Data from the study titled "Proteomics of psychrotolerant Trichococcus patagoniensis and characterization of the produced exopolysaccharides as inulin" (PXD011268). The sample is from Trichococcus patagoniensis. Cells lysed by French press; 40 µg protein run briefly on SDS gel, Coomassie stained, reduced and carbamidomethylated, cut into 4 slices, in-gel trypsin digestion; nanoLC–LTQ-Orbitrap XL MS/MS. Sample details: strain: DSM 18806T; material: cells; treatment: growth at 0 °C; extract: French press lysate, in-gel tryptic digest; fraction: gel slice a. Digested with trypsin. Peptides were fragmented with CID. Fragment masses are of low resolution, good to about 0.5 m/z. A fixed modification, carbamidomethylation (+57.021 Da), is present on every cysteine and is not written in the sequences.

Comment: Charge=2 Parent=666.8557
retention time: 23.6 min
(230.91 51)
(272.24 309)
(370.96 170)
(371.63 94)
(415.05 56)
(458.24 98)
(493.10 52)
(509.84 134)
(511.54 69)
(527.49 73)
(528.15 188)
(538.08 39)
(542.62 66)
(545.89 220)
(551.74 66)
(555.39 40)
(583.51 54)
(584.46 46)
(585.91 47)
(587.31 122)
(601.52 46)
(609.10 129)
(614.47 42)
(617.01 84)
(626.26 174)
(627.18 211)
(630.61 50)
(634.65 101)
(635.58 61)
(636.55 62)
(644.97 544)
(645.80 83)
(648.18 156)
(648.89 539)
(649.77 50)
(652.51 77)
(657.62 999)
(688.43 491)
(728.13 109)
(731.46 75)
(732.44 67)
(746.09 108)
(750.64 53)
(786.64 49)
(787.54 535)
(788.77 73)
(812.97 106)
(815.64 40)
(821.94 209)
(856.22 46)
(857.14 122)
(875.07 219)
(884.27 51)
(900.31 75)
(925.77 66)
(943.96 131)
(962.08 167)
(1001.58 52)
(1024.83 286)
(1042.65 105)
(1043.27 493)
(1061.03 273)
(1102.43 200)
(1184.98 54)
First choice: TETTLVTESVPR
How sure: 99%
Modifications: none
Chemical formula: C56H97N15O22
Precursor mass error: +2.7 ppm
Cleavages seen: 8 of 11
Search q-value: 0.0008
Source protein: Cell elongation-specific peptidoglycan D,D-transpeptidase (C8U37_10711, A0A2T5ILE0)
Residues: 55-66
Species: Trichococcus patagoniensis
Neutral mass: 1331.697 Da
Identified fragments: 272.24 [y2]; 370.96 [y3]; 458.24 [y4]; 587.31 [y5]; 688.43 [y6]; 787.54 [y7]; 900.31 [y8]; 1102.43 [y10]; 551.74 [y10^2]; 230.91 [b2]; 545.89 [b5]; 644.97 [b6]; 746.09 [b7]; 875.07 [b8]; 962.08 [b9]; 415.05 [b4-18]; 528.15 [b5-18]; 627.18 [b6-18]; 728.13 [b7-18]; 857.14 [b8-18]; 1043.27 [b10-18]; 657.62 [precursor-18^2]; 645.80 [b6 isotope]